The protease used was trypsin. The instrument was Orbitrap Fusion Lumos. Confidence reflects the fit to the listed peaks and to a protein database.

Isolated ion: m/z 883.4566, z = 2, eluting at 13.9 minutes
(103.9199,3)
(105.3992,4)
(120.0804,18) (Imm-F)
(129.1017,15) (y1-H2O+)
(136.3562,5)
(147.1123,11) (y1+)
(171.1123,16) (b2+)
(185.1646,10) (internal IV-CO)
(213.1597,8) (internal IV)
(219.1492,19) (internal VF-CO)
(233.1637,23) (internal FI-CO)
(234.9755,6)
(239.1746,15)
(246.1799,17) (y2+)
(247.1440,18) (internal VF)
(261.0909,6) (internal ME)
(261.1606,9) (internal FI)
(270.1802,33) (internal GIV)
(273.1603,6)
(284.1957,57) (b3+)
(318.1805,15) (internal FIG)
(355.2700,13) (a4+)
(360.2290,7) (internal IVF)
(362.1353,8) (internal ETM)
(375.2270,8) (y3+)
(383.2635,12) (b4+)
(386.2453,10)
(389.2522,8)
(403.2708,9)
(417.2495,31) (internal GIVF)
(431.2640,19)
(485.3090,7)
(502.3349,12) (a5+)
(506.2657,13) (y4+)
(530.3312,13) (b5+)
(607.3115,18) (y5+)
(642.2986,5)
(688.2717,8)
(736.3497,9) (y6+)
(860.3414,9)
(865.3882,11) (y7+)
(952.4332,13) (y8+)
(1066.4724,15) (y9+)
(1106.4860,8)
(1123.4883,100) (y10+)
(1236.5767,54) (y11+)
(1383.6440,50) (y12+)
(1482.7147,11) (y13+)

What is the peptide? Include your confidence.
IGIVFIGNSEETMEVK
Match confidence: 99%
Could also be: none close

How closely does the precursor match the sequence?
Theory gives m/z 883.4557; the error is then +1.1 ppm.

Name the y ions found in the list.
y1, y2, y3, y4, y5, y6, y7, y8, y9, y10, y11, y12 and y13.

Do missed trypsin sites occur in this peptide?
There are none.

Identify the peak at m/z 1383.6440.
m/z 1383.6440 represents y12+, namely the last 12 residues (FIGNSEETMEVK), charge 1+.